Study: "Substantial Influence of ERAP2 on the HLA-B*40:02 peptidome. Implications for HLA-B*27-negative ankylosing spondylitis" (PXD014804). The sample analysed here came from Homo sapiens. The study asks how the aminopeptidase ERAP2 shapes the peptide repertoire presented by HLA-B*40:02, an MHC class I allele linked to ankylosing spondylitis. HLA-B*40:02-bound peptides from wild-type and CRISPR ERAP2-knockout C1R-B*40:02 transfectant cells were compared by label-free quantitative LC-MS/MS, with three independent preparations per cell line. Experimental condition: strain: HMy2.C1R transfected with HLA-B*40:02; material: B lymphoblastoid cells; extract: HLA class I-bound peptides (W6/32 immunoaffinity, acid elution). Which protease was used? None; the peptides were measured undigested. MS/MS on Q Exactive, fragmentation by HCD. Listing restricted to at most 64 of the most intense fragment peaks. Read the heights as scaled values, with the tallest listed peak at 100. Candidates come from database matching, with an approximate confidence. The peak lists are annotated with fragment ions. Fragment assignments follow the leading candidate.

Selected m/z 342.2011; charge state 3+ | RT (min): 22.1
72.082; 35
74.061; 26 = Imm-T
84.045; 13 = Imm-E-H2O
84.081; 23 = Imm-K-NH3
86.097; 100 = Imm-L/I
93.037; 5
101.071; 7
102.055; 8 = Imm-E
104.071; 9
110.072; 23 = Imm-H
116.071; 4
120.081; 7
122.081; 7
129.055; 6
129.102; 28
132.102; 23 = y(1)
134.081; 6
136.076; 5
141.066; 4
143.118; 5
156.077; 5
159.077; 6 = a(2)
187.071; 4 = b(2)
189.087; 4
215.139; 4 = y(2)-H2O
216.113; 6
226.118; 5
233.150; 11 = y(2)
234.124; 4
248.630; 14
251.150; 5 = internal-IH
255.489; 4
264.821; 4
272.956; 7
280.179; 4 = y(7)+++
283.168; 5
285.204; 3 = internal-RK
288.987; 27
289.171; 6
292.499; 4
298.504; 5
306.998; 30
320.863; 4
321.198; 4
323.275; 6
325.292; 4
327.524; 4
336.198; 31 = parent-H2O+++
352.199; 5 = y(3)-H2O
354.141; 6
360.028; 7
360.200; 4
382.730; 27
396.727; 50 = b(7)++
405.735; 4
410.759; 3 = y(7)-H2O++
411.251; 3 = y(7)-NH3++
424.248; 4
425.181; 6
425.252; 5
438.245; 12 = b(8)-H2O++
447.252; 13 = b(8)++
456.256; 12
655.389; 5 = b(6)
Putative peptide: GERKAIHTL
How sure: near certain
Theoretical neutral mass: 1023.5825 Da
Precursor mass error: -1.0 ppm
Matched intensity: 52%
Backbone bonds with an ion: 4 of 8
Organism: Homo sapiens
Order not fixed by the main ion series: G1-E2, R3-I6